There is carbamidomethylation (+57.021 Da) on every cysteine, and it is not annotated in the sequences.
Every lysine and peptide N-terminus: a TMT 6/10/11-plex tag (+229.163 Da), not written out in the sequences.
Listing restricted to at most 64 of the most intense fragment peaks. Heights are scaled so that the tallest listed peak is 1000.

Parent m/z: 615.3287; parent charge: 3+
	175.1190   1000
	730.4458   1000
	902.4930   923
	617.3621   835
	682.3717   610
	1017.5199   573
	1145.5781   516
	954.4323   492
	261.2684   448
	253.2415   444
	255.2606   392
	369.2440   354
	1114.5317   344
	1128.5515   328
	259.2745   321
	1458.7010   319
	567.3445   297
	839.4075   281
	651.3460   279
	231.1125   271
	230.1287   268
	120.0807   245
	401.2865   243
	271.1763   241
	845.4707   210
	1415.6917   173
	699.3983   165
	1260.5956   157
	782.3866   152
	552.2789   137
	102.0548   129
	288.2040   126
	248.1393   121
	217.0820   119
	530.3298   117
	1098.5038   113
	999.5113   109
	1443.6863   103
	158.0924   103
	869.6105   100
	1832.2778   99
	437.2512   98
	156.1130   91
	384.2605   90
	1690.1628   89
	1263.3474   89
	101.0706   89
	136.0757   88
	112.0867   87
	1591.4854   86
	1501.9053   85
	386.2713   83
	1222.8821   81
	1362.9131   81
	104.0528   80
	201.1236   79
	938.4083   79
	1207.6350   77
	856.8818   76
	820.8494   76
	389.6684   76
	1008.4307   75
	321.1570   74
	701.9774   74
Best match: RPTDQDGDLSELIR
P(correct): 0.99
Also possible: -
Modified residues: only the fixed ones
Monoisotopic mass: 1842.9638 Da
Matched intensity: 60%
Bonds covered: 12 of 13
Source protein: Uncharacterized protein (MGAL_10B024005, A0A8B6BG88)
Protein positions: 64-77
Species: Mytilus galloprovincialis
Cleavage: one end was not made by the enzyme
Peak assignments: {"immonium Q": 101.0706, "immonium E": 102.0548, "immonium R-NH3": 112.0867, "y1-NH3": 158.0924, "y1": 175.1190, "internal LS": 201.1236, "internal TD": 217.0820, "y2-NH3": 271.1763, "y2": 288.2040, "y3-NH3": 384.2605, "b1": 386.2713, "y3": 401.2865, "y4": 530.3298, "b3-NH3": 567.3445, "y5": 617.3621, "b4-NH3": 682.3717, "b4": 699.3983, "y6": 730.4458, "y7": 845.4707, "y8": 902.4930, "b7": 999.5113, "y9": 1017.5199, "b8": 1114.5317, "y10-NH3": 1128.5515, "y10": 1145.5781, "y11": 1260.5956, "a11": 1415.6917, "b11": 1443.6863, "y13": 1458.7010}

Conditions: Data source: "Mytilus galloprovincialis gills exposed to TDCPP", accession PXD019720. The sample was prepared from Mytilus galloprovincialis. Protein digestion was performed with trypsin. The instrument was LTQ Orbitrap Elite.